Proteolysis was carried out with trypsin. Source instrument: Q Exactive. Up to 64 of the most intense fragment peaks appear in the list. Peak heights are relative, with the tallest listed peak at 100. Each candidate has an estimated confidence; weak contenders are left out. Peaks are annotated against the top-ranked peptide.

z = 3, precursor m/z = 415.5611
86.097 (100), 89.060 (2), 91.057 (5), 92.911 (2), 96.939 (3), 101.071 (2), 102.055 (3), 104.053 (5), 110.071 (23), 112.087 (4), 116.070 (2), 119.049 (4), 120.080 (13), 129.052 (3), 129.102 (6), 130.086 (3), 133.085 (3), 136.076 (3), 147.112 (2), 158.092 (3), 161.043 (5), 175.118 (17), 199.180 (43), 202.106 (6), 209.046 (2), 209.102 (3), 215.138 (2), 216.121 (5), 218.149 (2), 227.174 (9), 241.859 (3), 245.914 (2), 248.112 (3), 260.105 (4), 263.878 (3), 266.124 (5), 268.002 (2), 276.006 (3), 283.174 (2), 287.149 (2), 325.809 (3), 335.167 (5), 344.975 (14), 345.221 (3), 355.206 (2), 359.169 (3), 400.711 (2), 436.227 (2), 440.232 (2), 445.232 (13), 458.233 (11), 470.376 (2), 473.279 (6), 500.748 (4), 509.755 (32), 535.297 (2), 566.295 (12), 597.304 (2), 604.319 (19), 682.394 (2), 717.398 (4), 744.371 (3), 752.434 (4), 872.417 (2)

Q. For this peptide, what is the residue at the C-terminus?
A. Arginine, symbol R.

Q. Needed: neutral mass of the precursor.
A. Subtract 1.00728 from the m/z and multiply the result by 3: 1243.661 Da.

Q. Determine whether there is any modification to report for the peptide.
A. None.

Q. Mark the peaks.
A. y1 at 175.12, y4 at 458.23, y8(2+) at 445.23, y9(2+) at 509.76, y10(2+) at 566.30, b2 at 227.17, y1-NH3 at 158.09, y5-NH3 at 597.30, y6-NH3 at 744.37, y8-H2O(2+) at 436.23, y9-H2O(2+) at 500.75, a2 at 199.18, L/I immonium at 86.10, E immonium at 102.06, R-NH3 immonium at 112.09, F immonium at 120.08

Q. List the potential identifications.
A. LIEGAFRPGER (prob. 99%)
Probably co-isolated: LLMQVAR [z=2] - y3 at 345.22, y4 at 473.28, y5 at 604.32, y6 at 717.40